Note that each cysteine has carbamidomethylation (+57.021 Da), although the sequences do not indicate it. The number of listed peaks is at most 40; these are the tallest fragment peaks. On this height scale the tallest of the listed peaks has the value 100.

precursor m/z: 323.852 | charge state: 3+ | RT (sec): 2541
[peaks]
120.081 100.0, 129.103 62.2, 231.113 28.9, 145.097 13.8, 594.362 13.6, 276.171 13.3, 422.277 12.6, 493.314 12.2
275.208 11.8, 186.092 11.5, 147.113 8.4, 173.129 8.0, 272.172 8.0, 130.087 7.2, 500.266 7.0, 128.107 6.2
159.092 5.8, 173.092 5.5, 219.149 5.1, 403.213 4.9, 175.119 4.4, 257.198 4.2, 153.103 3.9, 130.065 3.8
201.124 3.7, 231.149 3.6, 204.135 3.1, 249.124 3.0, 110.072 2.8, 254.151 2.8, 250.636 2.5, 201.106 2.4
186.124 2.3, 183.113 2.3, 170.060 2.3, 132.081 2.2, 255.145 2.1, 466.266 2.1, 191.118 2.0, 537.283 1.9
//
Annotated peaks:
* 147.113 = y_1+ +K
* 275.208 = y_2+ +K
* 422.277 = y_3+ +F
* 493.314 = y_4+ +A
* 594.362 = y_5+ +T
* 129.103 = y_1-H2O+
* 130.087 = y_1-NH3+
* 257.198 = y_2-H2O+
* 403.213 = b_7-H2O++
* 249.124 = a_2+
* 145.097 = internal TA-CO
* 173.092 = internal TA
* 173.129 = internal VT-CO
* 183.113 = internal VT-H2O
* 201.124 = internal VT
* 276.171 = internal FK
* 120.081 = Imm-F
Ranked matches:
* EFVTAFKK: 0.99
Elemental formula: C47H72N10O12; Calculated monoisotopic mass: 968.5331 Da; Share of listed intensity explained: 71%; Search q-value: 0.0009; Species: Mus musculus; Stretches of unproven order: E1-V3

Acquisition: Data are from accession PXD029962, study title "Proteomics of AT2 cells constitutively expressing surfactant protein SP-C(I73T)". The material is from Mus musculus. Sample conditions: strain: C57BL/6J; material: isolated lung alveolar type 2 cells; genotype: Sftpc I73T knock-in (I73T/CreERT). The proteins had been digested by trypsin. Spectra were acquired by HCD fragmentation; the instrument was Q Exactive HF.